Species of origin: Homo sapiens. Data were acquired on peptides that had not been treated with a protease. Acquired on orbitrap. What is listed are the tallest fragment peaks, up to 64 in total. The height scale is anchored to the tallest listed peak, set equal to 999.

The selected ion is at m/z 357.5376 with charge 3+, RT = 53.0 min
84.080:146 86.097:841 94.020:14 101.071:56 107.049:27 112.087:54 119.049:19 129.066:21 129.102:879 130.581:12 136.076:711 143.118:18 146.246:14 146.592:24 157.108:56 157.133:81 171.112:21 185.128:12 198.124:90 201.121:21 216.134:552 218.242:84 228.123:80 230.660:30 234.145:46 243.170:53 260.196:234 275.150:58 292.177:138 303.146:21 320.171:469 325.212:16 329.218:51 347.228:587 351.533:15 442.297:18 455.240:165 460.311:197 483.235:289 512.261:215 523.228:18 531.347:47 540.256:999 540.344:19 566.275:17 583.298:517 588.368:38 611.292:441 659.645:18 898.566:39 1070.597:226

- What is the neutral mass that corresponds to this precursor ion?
  1069.591 Da, which is the difference m/z − 1.00728 multiplied by 3.

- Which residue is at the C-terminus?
  Leucine or isoleucine (L/I).

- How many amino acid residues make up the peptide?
  Residue count: 9.

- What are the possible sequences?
    RYYGAISKL	confident

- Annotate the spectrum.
  84.080,K-17 immonium
86.097,L/I immonium
101.071,int GA-28
112.087,R-17 immonium
129.066,int GA
136.076,Y immonium
157.133,int AI-28
185.128,int AI
198.124,int SK-18
201.121,int IS
216.134,int SK
230.660,y4^2+
243.170,y2-17
260.196,y2
292.177,a2
303.146,b2-17
320.171,b2
329.218,y3-18
347.228,y3
351.533,prec-18^3+
442.297,y4-18
455.240,a3
460.311,y4
483.235,b3
512.261,a4
523.228,b4-17
531.347,y5
540.256,b4
583.298,a5
588.368,y6
611.292,b5
1070.597,prec

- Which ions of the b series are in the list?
  b2, b3, b4 and b5.